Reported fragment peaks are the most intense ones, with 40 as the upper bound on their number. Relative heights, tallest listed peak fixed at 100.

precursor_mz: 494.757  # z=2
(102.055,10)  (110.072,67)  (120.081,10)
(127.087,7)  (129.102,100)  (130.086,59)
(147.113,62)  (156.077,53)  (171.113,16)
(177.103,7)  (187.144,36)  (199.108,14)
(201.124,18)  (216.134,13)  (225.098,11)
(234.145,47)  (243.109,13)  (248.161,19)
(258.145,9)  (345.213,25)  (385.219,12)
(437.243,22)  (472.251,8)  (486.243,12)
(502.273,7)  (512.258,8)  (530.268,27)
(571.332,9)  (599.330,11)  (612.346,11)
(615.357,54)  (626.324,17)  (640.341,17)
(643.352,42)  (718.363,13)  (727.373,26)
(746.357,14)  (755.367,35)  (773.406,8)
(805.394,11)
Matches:
1. DLRSPGESK: confident
Formula: C40H69N13O16 | Share of listed intensity explained: 46% | From protein: 2-Hydroxyacid oxidase 2 (Hao2, Q9NYQ2) | Residues: 183-191 | Organism: Mus musculus | Stretches of unproven order: L2-R3, P5-G6
Matched peaks:
immonium E: 102.055
y1-H2O: 129.102
y1-NH3: 130.086
y1: 147.113
a2: 201.124
y2-H2O: 216.134
y2: 234.145
b3: 385.219
y8++: 437.243
b4: 472.251
precursor-NH3++: 486.243
b6: 626.324
a7: 727.373
b7: 755.367

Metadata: The sample is from Mus musculus. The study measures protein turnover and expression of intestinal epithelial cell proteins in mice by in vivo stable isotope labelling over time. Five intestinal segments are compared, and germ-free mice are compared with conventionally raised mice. Experimental condition: fraction: SAX fraction pH 11. Proteolysis: trypsin. The technique used to fragment the peptides was HCD.